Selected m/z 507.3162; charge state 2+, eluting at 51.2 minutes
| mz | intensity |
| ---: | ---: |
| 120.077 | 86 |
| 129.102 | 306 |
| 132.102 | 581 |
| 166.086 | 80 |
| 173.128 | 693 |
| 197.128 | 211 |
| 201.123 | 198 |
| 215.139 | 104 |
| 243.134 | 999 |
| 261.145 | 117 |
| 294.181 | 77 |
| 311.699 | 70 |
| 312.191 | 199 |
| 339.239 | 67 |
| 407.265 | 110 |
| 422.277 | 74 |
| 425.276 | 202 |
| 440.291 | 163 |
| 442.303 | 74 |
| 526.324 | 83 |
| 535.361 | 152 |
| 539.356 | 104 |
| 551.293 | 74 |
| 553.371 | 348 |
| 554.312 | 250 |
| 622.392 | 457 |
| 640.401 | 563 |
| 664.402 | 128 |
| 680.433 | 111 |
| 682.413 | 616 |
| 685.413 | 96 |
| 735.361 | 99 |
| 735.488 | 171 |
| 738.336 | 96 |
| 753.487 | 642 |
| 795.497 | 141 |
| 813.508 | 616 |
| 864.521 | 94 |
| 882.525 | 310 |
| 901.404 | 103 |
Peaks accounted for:
y1 132.102
a2 173.128
int(LT-H2O) 197.128
b2 201.123
int(LT) 215.139
y2-H2O 243.134
y2 261.145
b6-H2O^2+ 311.699
b3-NH3 312.191
int(KPL) 339.239
int(PLTL) 425.276
b5 539.356
b6-H2O 622.392
b6 640.401
y6 685.413
b7 753.487
y7-H2O 795.497
y7 813.508
b8-H2O 864.521
b8 882.525
Assignment: TVKPLTLEL
Match probability: 0.99
Modifications: none; Monoisotopic mass: 1012.6168 Da; Precursor mass error: +1.0 ppm; Share of listed intensity explained: 67%; Backbone bonds with an ion: 6 of 8; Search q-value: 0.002; From protein: Proteasome subunit beta type-10 (PSMB10, P40306); Protein positions: 254-262; Organism: Homo sapiens; Precursor neutral mass: 1012.618 Da

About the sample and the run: Species sampled: Homo sapiens. Sample details: strain: C1R.B*07:02; material: B-lymphoblastoid cells; genotype: transfected with HLA-B*07:02; treatment: uninfected; extract: HLA class I peptides immunopurified with W6/32 antibody; fraction: pool 6. A protease was not used on the sample before the peptides were measured. Instrument used: Q Exactive.